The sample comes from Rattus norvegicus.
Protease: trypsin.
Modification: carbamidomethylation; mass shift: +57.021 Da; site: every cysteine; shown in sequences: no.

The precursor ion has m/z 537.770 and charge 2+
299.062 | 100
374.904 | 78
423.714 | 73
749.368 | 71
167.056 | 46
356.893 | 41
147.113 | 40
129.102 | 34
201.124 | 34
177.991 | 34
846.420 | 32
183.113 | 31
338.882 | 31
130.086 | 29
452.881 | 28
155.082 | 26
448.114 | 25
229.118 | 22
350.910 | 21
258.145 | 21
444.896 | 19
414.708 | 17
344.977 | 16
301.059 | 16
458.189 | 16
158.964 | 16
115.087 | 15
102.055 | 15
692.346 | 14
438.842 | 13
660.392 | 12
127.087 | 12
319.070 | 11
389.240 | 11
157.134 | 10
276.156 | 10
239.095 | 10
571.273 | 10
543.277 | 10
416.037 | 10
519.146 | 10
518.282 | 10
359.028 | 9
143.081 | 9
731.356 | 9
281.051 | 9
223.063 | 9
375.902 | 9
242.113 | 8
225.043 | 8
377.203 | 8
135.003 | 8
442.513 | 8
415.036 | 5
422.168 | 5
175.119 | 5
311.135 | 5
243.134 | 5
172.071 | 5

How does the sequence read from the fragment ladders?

The precursor at m/z 537.770 with charge 2+ has a neutral mass of 1073.525 Da.

From the C-terminus, the y series, with water plus one proton (19.018) as its origin:
y1 147.113: +128.095 = K
y2 276.156: +129.043 = possibly E
y3 389.240: +113.084 = L/I
y4 518.282: +129.042 = E
y6 692.346: +174.064 = possibly S + S
y7 749.368: +57.022 = G
y8 846.420: +97.052 = P
The last y ion falls 228.11 short of MH+, which corresponds to possibly D + L/I, or E + V, or M + P (order not shown)

These singly charged ions give only part of the sequence: [228.11]PG[174.064]EL[129.043]K. Each L may be isoleucine.

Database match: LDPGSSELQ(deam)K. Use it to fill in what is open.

228.11 Da is LD, whose residues add up to 228.111.
174.064 Da is SS, whose residues add up to 174.064.
129.043 Da is Q(deam), whose residues add up to 129.043.
Its calculated mass is 1073.524 Da, and the precursor gives 1073.525.

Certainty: very high, 99%
Marked peaks: 102.055 (E immonium); 129.102 (y1-H2O); 130.086 (y1-NH3); 147.113 (y1); 201.124 (a2); 229.118 (b2); 242.113 (PGS internal); 258.145 (y2-H2O); 276.156 (y2); 389.240 (y3); 414.708 (y8-H2O++); 423.714 (y8++); 458.189 (PGSSE internal); 518.282 (y4); 571.273 (PGSSEL internal); 692.346 (y6); 731.356 (y7-H2O); 749.368 (y7); 846.420 (y8)